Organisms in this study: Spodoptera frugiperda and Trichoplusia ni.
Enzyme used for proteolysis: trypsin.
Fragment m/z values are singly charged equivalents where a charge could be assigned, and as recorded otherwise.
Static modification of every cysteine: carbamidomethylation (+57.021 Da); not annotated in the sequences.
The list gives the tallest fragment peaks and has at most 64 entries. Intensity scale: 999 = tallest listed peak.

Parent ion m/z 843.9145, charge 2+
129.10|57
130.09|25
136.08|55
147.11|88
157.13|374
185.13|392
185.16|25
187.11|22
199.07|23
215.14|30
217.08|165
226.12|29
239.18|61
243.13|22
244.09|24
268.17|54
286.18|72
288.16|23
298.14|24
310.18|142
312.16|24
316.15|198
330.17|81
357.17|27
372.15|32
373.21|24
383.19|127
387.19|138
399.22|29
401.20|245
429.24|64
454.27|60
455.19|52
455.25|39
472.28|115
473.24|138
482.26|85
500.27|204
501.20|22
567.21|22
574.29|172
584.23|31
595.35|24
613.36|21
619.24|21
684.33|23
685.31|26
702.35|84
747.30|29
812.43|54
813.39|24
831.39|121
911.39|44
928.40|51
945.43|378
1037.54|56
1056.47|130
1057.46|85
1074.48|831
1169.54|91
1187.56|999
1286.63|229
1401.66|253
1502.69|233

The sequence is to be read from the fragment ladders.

The precursor's neutral mass is 1685.814 Da, given m/z 843.9145 and charge 2+.

For the y series, read from the C-terminus and start from water plus a proton (19.018):
y1 147.11: +128.09 = K
y2 310.18: +163.07 = Y
y3 473.24: +163.06 = Y
y4 574.29: +101.05 = T
y5 702.35: +128.06 = Q
y6 831.39: +129.04 = E
y7 945.43: +114.04 = N
y8 1074.48: +129.05 = E
y9 1187.56: +113.08 = L/I
y10 1286.63: +99.07 = V
y11 1401.66: +115.03 = D
y12 1502.69: +101.03 = T
From the last y ion to the intact peptide (MH+): 184.13 = a gap that could be A + L/I

The b ladder begins at 1.007 (a proton) and is read from the N-terminus:
b2 185.13: +184.12 = a gap that could be A + L/I
b3 286.18: +101.05 = T
b4 401.20: +115.02 = D
b5 500.27: +99.07 = V
b6 613.36: +113.09 = L/I

Combined: <gap 184.12>TDVLENEQTYYK. These steps give only the mass of each gap. L is written for L/I.

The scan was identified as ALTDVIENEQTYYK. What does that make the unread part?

AL accounts for the 184.12 gap (calc. 184.121).
The whole peptide comes to 1685.815 Da, against 1685.814 measured.

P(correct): 0.99
Annotation:
129.10 → y1-H2O
130.09 → y1-NH3
136.08 → Y immonium
147.11 → y1
157.13 → a2
185.13 → b2
199.07 → int(TD-H2O)
215.14 → int(LT)
217.08 → int(TD)
243.13 → int(IE)
244.09 → int(EN)
268.17 → b3-H2O
286.18 → b3
298.14 → int(TDV-H2O)
310.18 → y2
312.16 → int(LTD-H2O)
316.15 → int(TDV)
330.17 → int(LTD)
357.17 → int(IEN)
372.15 → int(NEQ)
373.21 → a4
383.19 → b4-H2O
401.20 → b4
429.24 → int(LTDV)
472.28 → a5
473.24 → y3
482.26 → b5-H2O
500.27 → b5
501.20 → int(ENEQ)
574.29 → y4
595.35 → b6-H2O
613.36 → b6
684.33 → y5-H2O
685.31 → y5-NH3
702.35 → y5
831.39 → y6
928.40 → y7-NH3
945.43 → y7
1056.47 → y8-H2O
1057.46 → y8-NH3
1074.48 → y8
1169.54 → y9-H2O
1187.56 → y9
1286.63 → y10
1401.66 → y11
1502.69 → y12